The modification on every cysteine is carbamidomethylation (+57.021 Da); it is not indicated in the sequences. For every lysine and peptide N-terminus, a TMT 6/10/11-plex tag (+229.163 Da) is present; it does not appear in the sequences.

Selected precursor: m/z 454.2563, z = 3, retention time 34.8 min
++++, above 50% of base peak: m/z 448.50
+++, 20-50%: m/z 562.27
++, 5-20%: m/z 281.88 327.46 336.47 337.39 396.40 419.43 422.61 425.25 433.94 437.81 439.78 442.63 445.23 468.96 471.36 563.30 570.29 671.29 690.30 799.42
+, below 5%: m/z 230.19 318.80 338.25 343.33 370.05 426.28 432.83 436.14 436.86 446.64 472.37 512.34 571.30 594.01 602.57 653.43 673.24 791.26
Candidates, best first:
* LQVTQHSYR - 0.99
Modifications: only the fixed ones | Monoisotopic mass: 1359.7462 Da | Matched intensity: 73% | Backbone bonds with an ion: 8 of 8 | Protein match: Phosphatidylinositol 4,5-bisphosphate 5-phosphatase A (Inpp5j, P59644) | Observed mass: 1359.747 Da | Residues whose order the peaks leave open: none
Annotated peaks:
281.88: y4(2+)
327.46: b4-18(2+)
336.47: b4(2+)
343.33: b1
396.40: y6(2+)
425.25: y3
426.28: y3 iso1
448.50: precursor-18(3+)
468.96: b6(2+)
471.36: b2
472.37: b2 iso1
512.34: b7(2+)
562.27: y4
563.30: y4 iso1
570.29: b3
571.30: b3 iso1
594.01: b8(2+)
671.29: b4
690.30: y5
791.26: y6
799.42: b5

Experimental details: Organism(s): Mus musculus. Peptides were produced with trypsin as the protease. Fragmented by CID. The fragment scans are low resolution (about ±0.5 m/z).